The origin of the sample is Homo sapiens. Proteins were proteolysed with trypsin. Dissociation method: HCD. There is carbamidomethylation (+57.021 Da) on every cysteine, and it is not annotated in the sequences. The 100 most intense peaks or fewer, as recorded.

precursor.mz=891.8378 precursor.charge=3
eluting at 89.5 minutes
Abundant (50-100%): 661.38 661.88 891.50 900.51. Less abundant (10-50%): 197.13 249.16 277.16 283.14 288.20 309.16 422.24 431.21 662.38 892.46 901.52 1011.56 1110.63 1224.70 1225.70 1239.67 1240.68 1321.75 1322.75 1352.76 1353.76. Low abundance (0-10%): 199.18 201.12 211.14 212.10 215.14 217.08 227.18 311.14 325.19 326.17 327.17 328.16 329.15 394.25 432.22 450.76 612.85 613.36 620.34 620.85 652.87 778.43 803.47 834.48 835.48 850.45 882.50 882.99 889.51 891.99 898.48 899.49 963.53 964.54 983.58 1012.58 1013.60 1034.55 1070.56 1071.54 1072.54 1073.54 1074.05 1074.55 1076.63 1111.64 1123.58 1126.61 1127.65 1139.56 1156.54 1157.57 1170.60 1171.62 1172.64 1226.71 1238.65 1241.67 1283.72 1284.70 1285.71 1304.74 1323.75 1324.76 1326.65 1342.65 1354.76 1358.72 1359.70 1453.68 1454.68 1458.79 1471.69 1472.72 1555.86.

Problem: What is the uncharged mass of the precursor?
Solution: The value is 2672.492 Da, the product of (m/z − 1.00728) and 3.

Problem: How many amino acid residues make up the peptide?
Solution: 23 residues.

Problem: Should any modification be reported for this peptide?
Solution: Yes, the peptide bears acetylation on the N-terminus.

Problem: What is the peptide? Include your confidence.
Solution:
1. (ac)-LYISKNHLVEIPPNLPSSLVELR (confidence 0.95)

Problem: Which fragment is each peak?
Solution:
201.12  internal IS
211.14  internal IP
212.10  internal PN
249.16  internal YI-CO
277.16  internal YI
288.20  y2
309.16  internal PPN
325.19  internal PNL
422.24  internal IPPN
450.76  y8++
612.85  y11++
613.36  y11++ isotope
620.34  b10++
620.85  b10++ isotope
652.87  y12-NH3++
661.38  y12++
661.88  y12++ isotope
662.38  y12++ 2nd isotope
803.47  y7
882.50  y8-H2O
898.48  b7
899.49  b7 isotope
900.51  y8
901.52  y8 isotope
1011.56  b8
1013.60  y9
1110.63  b9
1111.64  b9 isotope
1127.65  y10
1224.70  y11
1225.70  y11 isotope
1226.71  y11 2nd isotope
1239.67  b10
1240.68  b10 isotope
1241.67  b10 2nd isotope
1304.74  y12-NH3
1321.75  y12
1322.75  y12 isotope
1324.76  a11
1352.76  b11
1353.76  b11 isotope
1354.76  b11 2nd isotope
Looks chimeric with: YFESVLDREWQFY, 2+, precursor 891.41. Ions: b2 311.14, y2 329.15, y8 1156.54, y10 1342.65, b11 1453.68, y11 1471.69